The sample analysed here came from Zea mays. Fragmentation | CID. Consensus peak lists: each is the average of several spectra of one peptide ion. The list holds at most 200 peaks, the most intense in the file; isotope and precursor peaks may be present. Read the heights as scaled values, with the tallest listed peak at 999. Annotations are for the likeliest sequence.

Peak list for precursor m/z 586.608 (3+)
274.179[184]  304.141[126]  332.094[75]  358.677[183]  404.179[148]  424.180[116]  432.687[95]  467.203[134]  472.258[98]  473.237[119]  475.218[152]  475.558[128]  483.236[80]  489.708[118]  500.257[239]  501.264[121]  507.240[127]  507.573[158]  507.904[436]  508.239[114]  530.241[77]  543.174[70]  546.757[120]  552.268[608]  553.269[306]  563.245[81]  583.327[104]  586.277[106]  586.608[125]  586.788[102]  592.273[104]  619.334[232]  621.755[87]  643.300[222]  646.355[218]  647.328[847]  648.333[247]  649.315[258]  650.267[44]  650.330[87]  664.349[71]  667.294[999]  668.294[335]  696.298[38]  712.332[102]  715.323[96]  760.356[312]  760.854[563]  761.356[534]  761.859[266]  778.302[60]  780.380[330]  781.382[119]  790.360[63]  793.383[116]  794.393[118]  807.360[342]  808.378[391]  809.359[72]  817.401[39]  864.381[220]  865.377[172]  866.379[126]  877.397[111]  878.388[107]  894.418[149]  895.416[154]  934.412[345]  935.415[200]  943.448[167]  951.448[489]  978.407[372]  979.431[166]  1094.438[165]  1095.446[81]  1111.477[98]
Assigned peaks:
* 274.179 = y2
* 552.268 = y4
* 667.294 = y5
* 780.380 = y6
* 894.418 = y7
* 951.448 = y8
* 1111.477 = y9
* 304.141 = b2
* 500.257 = b4
* 647.328 = b5
* 807.360 = b6
* 404.179 = b6(2+)
* 864.381 = b7
* 432.687 = b7(2+)
* 978.407 = b8
* 489.708 = b8(2+)
* 650.267 = y5-17
* 877.397 = y7-17
* 934.412 = y8-17
* 467.203 = y8-18(2+)
* 1094.438 = y9-17
* 483.236 = b4-17
* 583.327 = b5-64
* 424.180 = b7-17(2+)
* 472.258 = a4
* 619.334 = a5
* 332.094 = internal-C[Carbamidomethyl]GN
* 501.264 = b4 M+1
* 553.269 = y4 M+1
* 648.333 = b5 M+1
* 668.294 = y5 M+1
* 781.382 = y6 M+1
* 865.377 = b7 M+1
* 866.379 = b7 M+2
* 878.388 = y7-17 M+1
* 895.416 = y7 M+1
* 935.415 = y8-17 M+1
* 1095.446 = y9-17 M+1
Best hit: M[Oxidation]RPVFC[Carbamidomethyl]GNLDYDVR
Probability: 0.99
Chemical formula: C75H116N22O23S2 | Stretches of unproven order: M1-R2, P3-V4, Y11-D12, V13-R14